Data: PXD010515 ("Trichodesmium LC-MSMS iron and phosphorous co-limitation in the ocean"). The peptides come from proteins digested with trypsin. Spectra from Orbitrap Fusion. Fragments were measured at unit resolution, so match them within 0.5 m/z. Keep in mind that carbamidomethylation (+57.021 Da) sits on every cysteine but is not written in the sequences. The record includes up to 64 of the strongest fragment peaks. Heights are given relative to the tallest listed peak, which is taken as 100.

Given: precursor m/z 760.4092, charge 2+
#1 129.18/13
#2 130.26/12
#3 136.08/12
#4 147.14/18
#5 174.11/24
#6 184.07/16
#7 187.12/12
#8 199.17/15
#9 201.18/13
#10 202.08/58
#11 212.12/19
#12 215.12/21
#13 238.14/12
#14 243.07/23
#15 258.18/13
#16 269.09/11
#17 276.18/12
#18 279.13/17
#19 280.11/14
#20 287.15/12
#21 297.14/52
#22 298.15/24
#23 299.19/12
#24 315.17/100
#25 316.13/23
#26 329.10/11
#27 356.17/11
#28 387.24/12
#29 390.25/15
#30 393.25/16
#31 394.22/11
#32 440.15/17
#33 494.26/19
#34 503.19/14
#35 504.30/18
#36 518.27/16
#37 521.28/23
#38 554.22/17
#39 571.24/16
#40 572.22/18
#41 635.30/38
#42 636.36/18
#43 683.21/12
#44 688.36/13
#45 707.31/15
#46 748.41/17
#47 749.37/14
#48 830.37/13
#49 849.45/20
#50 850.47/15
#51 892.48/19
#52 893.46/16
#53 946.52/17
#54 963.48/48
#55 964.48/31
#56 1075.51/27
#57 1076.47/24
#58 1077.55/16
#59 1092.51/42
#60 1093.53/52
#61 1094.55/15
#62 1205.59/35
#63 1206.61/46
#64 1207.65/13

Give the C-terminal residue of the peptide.
K, lysine.

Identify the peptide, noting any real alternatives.
* NSIIENTLNQFVK | 0.99

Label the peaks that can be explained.
  315.17 b3
  202.08 b2
  297.14 b3-H2O
  963.48 y8
  1092.51 y9
  635.30 y5
  1205.59 y10
  964.48 y8 iso1
  1075.51 y9-NH3
  174.11 a2
  521.28 y4
  849.45 y7
  147.14 y1
  636.36 y5 iso1
  748.41 y6
  946.52 y8-NH3
  393.25 y3
  184.07 b2-H2O
  503.19 y4-H2O
  287.15 a3

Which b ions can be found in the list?
b2 and b3.

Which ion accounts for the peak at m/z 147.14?
The m/z 147.14 peak is y1, meaning the last residue (K), charge 1+.

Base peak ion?
At m/z 315.17: b3, corresponding to the first 3 residues (NSI), charge 1+.